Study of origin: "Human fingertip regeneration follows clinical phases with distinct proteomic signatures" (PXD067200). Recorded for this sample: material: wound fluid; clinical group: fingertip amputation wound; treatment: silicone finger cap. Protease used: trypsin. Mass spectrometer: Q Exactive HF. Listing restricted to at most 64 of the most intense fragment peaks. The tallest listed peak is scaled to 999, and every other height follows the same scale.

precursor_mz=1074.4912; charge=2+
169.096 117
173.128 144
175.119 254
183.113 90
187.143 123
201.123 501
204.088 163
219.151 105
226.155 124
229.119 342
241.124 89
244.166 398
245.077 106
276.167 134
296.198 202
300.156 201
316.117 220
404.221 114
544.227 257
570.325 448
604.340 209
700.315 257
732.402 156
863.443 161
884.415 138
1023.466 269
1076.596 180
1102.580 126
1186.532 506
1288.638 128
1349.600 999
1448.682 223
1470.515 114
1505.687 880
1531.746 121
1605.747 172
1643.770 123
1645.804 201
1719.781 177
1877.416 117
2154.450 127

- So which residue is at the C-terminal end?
  Proline, i.e. P.

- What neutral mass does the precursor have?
  Multiplying (m/z − 1.00728) by 2 gives a neutral mass of 2146.968 Da.

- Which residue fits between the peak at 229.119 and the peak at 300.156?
  Peak-to-peak difference 71.037; matches alanine (A), residue mass 71.037.

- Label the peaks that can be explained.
  1023.466 [y8] | 1186.532 [y9 +Y] | 1349.600 [y10 +Y] | 1448.682 [y11 +V] | 1505.687 [y12 +G] | 1719.781 [y14 +DV] | 229.119 [b2 +VE] | 300.156 [b3 +A] | 544.227 [b5 +ED] | 700.315 [b7 +VG] | 201.123 [a2] | 245.077 [internal ED]

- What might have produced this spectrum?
  VEAEDVGVYYCMQRIEFP
Match probability: 99%

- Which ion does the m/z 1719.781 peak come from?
  That peak, m/z 1719.781, is y14: the last 14 residues (DVGVYYCMQRIEFP), charge 1+.

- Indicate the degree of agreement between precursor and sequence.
  The error is -1.2 ppm, given a calculated m/z of 1074.4925.